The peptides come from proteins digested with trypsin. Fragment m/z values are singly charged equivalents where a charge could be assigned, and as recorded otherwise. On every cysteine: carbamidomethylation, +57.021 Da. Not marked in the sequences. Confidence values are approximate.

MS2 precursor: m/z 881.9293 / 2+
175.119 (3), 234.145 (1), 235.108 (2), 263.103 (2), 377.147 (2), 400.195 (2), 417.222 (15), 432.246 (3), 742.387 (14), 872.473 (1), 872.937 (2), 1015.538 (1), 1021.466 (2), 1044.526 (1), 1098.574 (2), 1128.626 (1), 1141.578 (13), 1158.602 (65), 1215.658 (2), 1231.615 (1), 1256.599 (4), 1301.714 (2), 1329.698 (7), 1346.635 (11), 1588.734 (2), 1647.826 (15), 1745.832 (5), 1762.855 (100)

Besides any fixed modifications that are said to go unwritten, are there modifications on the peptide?
No.

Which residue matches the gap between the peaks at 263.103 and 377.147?
The peaks are 114.044 apart, matching asparagine (N) with residue mass 114.043.

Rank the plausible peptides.
DFNLDPYRPIDNQR
Reliability: very strong

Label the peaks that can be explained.
y1 = 175.12; a2 = 235.11; b2 = 263.10; b3 = 377.15; y3-NH3 = 400.20; y3 = 417.22; y6 = 742.39; b8 = 1021.47; y8-NH3 = 1044.53; y9-NH3 = 1141.58; y9 = 1158.60; b10 = 1231.62; y10-NH3 = 1256.60; b11 = 1346.64; b13 = 1588.73; y13 = 1647.83; prec = 1762.86

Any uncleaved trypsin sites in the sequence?
No missed sites.

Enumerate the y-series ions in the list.
y1, y3, y6, y9 and y13.

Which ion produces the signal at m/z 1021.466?
That's b8 at m/z 1021.466, in other words the first 8 residues (DFNLDPYR), charge 1+.